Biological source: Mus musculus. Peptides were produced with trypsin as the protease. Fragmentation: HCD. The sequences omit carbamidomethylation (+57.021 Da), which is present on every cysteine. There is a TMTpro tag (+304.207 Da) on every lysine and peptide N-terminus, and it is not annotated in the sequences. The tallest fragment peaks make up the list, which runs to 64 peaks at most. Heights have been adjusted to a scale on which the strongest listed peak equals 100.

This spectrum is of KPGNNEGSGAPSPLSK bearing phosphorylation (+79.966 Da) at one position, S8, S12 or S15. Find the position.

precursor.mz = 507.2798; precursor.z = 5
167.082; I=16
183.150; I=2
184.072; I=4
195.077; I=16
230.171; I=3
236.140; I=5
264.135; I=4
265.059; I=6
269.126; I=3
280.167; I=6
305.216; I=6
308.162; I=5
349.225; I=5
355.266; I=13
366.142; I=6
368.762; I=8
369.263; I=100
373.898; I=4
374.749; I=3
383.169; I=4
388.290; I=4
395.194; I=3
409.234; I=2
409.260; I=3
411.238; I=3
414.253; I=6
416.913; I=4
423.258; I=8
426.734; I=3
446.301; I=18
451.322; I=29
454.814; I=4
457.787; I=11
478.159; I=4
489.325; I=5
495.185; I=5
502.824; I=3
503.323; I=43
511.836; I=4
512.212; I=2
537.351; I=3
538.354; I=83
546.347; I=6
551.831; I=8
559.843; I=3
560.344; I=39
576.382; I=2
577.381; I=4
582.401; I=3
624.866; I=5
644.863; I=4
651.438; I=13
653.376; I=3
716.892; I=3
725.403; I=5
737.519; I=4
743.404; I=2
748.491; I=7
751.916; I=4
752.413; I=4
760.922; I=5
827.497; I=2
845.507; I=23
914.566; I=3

S12, not S15, is consistent with y2 at 538.354, y3 at 651.438 and y4 at 748.491. Judged by b9 2+ at 725.403 and b10 2+ at 760.922, the fit is to S12 and not to S8. KPGNNEGSGAPS[Phospho]PLSK, modified at S12.

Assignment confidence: 99%
Fragment annotation: 265.059: int PS[Phospho]; 269.126: int PGN; 305.216: tag ion; 369.263: b1 2+; 374.749: y4 2+; 383.169: int PGNN; 409.260: y5-H3PO4 2+; 446.301: b3 2+; 451.322: y1; 457.787: y6-H3PO4 2+; 503.323: b4 2+; 512.212: int PGNNE; 538.354: y2; 551.831: b5-NH3 2+; 560.344: b5 2+; 624.866: b6 2+; 644.863: b7-NH3 2+; 651.438: y3; 653.376: b7 2+; 716.892: b9-NH3 2+; 725.403: b9 2+; 737.519: b1; 748.491: y4; 751.916: b10-H2O 2+; 752.413: b10-NH3 2+; 760.922: b10 2+; 914.566: y6-H3PO4